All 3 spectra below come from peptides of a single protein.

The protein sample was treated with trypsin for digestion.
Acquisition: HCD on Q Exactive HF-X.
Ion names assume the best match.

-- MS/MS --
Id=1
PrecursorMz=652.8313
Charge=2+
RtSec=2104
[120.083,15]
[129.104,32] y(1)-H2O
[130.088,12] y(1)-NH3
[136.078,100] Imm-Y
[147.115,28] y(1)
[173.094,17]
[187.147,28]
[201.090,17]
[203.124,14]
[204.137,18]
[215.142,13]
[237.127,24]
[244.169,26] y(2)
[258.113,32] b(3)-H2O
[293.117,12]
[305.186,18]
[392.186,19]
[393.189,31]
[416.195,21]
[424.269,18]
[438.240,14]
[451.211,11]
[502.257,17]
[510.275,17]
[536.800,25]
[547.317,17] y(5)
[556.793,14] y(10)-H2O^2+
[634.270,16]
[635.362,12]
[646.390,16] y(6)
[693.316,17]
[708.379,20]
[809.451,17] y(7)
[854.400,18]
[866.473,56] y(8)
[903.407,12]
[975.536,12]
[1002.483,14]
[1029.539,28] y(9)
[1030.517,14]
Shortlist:
- SSTYGYVTTTPK (confidence 0.99)

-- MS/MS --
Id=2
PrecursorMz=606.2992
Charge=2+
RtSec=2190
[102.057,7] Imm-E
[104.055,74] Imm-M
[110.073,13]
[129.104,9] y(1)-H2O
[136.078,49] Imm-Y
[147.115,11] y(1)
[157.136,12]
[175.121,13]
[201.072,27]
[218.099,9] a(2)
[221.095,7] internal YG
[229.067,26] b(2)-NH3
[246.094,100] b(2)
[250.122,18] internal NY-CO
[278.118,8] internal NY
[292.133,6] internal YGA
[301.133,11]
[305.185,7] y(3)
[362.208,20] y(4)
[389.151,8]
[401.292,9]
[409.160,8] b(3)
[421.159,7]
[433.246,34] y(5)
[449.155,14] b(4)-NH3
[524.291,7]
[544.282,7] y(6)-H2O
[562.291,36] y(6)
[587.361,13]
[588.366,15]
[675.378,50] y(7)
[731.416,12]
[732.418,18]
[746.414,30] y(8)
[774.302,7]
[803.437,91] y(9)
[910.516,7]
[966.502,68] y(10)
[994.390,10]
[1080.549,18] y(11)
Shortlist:
- MNYGAIEAGGTK (confidence 0.99)

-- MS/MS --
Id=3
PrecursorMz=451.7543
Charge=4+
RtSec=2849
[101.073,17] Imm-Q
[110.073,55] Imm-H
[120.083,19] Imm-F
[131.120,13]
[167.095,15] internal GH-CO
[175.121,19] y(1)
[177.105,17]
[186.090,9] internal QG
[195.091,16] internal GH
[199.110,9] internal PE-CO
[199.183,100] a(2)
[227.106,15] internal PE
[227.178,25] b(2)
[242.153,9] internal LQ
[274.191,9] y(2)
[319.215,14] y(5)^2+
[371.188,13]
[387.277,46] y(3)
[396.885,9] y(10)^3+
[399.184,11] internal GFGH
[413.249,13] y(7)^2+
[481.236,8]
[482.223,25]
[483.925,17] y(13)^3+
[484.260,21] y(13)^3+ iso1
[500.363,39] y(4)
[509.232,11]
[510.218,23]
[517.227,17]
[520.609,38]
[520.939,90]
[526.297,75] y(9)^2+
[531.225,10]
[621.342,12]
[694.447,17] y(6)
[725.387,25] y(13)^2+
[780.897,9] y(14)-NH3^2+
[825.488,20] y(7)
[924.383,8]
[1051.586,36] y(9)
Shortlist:
- LLQGFGHPEMGHILVR (confidence 0.99)

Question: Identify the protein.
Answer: Fructokinase (CKN69_05285, A0A2R8A2U8, Carnobacterium divergens).

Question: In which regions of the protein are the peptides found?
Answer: MNYGAIEAGGTK (1-12), SSTYGYVTTTPK (68-79), LLQGFGHPEMGHILVR (143-158).

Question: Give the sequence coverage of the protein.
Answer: Covered residues: 40/285 (14%).